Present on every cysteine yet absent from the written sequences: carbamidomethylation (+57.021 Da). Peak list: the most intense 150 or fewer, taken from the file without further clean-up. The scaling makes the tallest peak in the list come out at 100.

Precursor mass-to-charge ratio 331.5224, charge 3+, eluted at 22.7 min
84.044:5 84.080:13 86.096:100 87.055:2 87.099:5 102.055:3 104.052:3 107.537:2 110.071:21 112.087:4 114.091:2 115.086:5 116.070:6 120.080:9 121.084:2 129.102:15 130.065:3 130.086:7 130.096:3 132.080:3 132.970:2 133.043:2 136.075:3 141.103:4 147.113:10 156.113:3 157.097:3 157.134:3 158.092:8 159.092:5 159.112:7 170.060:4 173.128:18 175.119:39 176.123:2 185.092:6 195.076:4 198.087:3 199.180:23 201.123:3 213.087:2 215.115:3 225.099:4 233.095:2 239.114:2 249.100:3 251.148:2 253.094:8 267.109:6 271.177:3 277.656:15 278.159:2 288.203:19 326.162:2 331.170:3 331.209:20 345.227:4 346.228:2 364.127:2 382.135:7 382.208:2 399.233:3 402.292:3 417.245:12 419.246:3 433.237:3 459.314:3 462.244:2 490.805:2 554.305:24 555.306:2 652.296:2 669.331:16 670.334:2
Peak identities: [(175.119, "y1"), (288.203, "y2"), (417.245, "y3"), (554.305, "y4"), (277.656, "y4 2+"), (669.331, "y5"), (158.092, "y1-NH3"), (271.177, "y2-NH3"), (399.233, "y3-H2O"), (326.162, "y5-H2O 2+"), (199.180, "a2"), (185.092, "int(PD-CO)"), (213.087, "int(PD)"), (225.099, "int(DH-CO)"), (239.114, "int(HE-CO)"), (249.100, "int(HE-H2O)"), (253.094, "int(DH)"), (267.109, "int(HE)"), (364.127, "int(DHE-H2O)"), (382.135, "int(DHE)"), (84.044, "imm E-H2O"), (86.096, "imm L/I"), (102.055, "imm E"), (110.071, "imm H"), (112.087, "imm R-NH3"), (87.099, "imm L/I isotope"), (176.123, "y1 isotope"), (278.159, "y4 2+ isotope"), (555.306, "y4 isotope"), (670.334, "y5 isotope")]
Best candidate: LIPDHEIR 99%
Precursor error: +0.3 ppm; Matched intensity: 63%; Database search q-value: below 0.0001; Protein match: PCI domain-containing protein (TGME49_264060, A0A125YMP5); Protein positions: 71-78; Precursor neutral mass: 991.545 Da

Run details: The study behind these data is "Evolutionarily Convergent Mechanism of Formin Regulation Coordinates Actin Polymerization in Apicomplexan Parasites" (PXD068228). The sample comes from Toxoplasma gondii ME49. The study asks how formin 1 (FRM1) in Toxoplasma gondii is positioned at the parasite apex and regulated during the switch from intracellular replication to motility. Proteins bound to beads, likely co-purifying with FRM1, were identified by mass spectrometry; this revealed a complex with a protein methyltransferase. The sample: strain: ME49; extract: in-gel tryptic digest. The sample was digested using trypsin. Which instrument? Orbitrap Eclipse.